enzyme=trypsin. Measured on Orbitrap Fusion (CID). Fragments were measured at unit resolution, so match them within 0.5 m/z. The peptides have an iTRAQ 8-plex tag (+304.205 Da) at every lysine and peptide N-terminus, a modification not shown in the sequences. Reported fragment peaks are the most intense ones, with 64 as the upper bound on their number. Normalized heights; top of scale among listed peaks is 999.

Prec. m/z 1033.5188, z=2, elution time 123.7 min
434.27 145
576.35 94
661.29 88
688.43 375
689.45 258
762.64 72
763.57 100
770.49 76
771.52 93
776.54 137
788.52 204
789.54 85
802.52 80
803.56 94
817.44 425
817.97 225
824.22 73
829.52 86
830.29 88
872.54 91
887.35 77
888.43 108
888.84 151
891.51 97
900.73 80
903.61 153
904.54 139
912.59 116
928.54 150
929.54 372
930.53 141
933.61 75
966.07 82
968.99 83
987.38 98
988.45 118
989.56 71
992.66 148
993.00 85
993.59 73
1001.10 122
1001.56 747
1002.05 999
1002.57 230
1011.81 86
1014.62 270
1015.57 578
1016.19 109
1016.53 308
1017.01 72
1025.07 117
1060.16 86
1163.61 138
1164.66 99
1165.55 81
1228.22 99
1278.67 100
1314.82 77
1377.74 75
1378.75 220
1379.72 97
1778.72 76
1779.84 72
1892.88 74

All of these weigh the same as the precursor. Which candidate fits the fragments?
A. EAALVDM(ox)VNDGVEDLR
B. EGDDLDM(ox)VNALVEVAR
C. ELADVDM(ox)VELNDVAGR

A fits best. Matched b and y fragment ions: 13 for A, 2 for B and 1 for C.

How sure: firm, 99%
Fragment assignments: {"y6": 688.43, "y9": 1016.53, "b4": 689.45, "b10": 1378.75, "b5": 788.52, "b6": 903.61, "b1": 434.27, "y10": 1163.61, "y11": 1278.67, "y10 13C": 1164.66, "b10 13C": 1379.72, "y7": 803.56, "b3": 576.35, "b5-NH3": 771.52, "b5 13C": 789.54, "b5-H2O": 770.49, "b14": 1778.72, "y12": 1377.74, "b14 13C": 1779.84}